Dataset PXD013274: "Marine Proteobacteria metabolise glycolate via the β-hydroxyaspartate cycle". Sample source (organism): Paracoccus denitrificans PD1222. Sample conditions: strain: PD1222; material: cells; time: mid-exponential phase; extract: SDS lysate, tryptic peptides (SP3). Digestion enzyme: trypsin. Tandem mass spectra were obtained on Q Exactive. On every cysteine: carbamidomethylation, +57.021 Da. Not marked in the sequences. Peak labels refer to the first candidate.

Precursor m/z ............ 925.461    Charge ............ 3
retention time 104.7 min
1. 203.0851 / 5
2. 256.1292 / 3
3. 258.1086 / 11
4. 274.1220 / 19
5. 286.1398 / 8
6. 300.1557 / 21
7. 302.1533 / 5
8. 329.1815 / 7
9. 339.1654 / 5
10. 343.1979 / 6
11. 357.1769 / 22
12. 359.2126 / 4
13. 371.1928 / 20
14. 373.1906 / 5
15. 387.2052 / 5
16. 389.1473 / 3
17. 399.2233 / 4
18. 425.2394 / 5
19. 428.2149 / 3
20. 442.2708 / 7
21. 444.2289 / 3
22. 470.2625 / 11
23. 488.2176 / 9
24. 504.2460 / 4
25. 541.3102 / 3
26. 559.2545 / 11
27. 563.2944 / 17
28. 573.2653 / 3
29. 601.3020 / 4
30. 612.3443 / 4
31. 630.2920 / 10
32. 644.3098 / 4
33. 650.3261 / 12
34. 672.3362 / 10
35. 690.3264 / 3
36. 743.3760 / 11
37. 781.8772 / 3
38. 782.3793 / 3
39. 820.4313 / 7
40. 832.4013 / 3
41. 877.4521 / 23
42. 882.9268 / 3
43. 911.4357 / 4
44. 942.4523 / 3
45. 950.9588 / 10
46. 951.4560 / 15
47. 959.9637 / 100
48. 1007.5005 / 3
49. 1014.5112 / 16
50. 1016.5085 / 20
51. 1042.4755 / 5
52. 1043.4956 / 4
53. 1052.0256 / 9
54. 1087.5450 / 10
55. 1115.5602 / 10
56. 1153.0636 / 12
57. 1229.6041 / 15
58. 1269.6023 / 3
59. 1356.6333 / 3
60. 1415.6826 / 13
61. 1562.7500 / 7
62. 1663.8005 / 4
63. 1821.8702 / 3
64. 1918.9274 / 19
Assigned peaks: 203.0851 int(MA) | 256.1292 int(PGT) | 258.1086 int(ADA) | 274.1220 int(MAA) | 286.1398 int(DAV) | 300.1557 b3+ | 302.1533 int(AVM) | 343.1979 a4+ | 357.1769 int(ADAV) | 371.1928 b4+ | 373.1906 int(AVMA) | 387.2052 int(MAAL) | 470.2625 b5+ | 504.2460 int(PGTTF) | 563.2944 y4+ | 601.3020 b6+ | 650.3261 y5+ | 672.3362 b7+ | 690.3264 int(PGTTFW) | 743.3760 b8+ | 781.8772 y13++ | 782.3793 y13++ iso1 | 820.4313 y7+ | 832.4013 y14++ | 877.4521 y8+ | 882.9268 y15++ | 911.4357 y16++ | 950.9588 y17-H2O++ | 951.4560 y17-NH3++ | 959.9637 y17++ | 1007.5005 y18-H2O++ | 1014.5112 y9+ | 1016.5085 y18++ | 1052.0256 y19++ | 1087.5450 y20++ | 1115.5602 y10+ | 1153.0636 y21++ | 1229.6041 y11+ | 1415.6826 y12+ | 1562.7500 y13+ | 1663.8005 y14+ | 1821.8702 y16+ | 1918.9274 y17+
ID: IADAVMAALPGTTFWNTHGGLSPQYR [99%]
Modifications: none | Molecular formula: C125H188N34O36S | Calculated monoisotopic mass: 2773.3646 Da | Matched intensity: 84% | Bond coverage: 19 of 25 | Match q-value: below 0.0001 | Protein: Formyl transferase N-terminal domain-containing protein (Pden_0090, A1AY63) | Position in protein: 112-137 | Protein's organism: Paracoccus denitrificans | Measured neutral mass: 2773.361 Da | Stretches of unproven order: I1-D3, G20-L21, P23-R26